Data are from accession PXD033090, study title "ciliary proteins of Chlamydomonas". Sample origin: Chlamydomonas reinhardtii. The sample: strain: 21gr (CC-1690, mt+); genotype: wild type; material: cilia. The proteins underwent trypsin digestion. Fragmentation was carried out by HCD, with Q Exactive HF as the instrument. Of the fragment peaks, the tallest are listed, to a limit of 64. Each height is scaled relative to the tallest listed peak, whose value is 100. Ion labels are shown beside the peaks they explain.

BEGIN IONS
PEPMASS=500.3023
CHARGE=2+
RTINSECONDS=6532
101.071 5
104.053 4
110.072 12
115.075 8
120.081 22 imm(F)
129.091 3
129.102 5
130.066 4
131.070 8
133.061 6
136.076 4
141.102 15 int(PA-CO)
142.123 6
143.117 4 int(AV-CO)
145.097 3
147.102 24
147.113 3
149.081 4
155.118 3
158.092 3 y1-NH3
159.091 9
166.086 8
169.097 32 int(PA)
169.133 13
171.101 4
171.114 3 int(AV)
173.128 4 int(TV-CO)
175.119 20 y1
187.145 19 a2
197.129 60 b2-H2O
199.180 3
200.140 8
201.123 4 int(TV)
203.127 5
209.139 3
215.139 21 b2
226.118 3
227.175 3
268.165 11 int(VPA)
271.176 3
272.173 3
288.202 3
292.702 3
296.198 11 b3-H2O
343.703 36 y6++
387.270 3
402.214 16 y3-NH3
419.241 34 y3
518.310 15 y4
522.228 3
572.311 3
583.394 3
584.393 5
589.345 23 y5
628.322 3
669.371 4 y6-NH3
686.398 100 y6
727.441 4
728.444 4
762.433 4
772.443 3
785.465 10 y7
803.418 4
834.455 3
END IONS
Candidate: LTVPAVPFR
Certainty: 99%
Calculated monoisotopic mass: 998.5913 Da; Precursor mass error: -1.3 ppm; Bonds covered: 6 of 8; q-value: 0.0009; Protein: EF-hand domain-containing protein (CHLRE_09g399215v5, A0A2K3DEV8); Position in protein: 1117-1125; Organism: Chlamydomonas reinhardtii; Measured neutral mass: 998.590 Da; Order not fixed by the main ion series: L1-T2, P7-F8